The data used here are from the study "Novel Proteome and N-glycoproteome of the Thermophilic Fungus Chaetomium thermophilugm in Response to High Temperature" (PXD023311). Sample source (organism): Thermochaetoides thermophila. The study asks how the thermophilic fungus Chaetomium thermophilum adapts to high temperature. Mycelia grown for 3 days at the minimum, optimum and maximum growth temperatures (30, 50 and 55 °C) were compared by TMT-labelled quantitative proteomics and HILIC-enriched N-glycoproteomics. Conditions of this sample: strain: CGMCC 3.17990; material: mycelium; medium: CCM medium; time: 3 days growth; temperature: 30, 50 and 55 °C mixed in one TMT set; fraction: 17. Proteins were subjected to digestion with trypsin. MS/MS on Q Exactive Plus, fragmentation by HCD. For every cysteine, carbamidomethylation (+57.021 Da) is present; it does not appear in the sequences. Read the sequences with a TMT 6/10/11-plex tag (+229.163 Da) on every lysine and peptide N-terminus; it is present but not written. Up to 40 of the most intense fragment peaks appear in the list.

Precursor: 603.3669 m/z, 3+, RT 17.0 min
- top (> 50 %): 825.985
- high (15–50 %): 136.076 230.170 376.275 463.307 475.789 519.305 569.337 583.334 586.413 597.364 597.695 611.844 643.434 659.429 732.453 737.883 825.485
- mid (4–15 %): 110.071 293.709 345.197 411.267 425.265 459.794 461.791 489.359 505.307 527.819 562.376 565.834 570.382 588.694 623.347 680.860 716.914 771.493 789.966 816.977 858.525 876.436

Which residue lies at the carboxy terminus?
Lysine, symbol K.

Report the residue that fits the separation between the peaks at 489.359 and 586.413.
The gap equals 97.054 and corresponds to proline (P), which has a residue mass of 97.053.

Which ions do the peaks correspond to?
376.275,y1 +K
489.359,y2 +L
586.413,y3 +P
293.709,y3 2+
643.434,y4 +G
771.493,y5 +Q
858.525,y6 +S
732.453,y9 2+ +KFT
345.197,b1 +D
425.265,b3 2+ +KF
475.789,b4 2+ +T
519.305,b5 2+ +S
583.334,b6 2+ +Q
611.844,b7 2+ +G
716.914,b9 2+ +PL
597.364,prec-H2O 3+
597.695,prec-NH3 3+
230.170,tag ion

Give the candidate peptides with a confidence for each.
1. DKFTSQGPLK	high

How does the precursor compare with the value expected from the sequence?
theoretical_mz=603.3677; error=-1.3 ppm.

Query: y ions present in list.
y1, y2, y3, y4, y5, y6 and y9.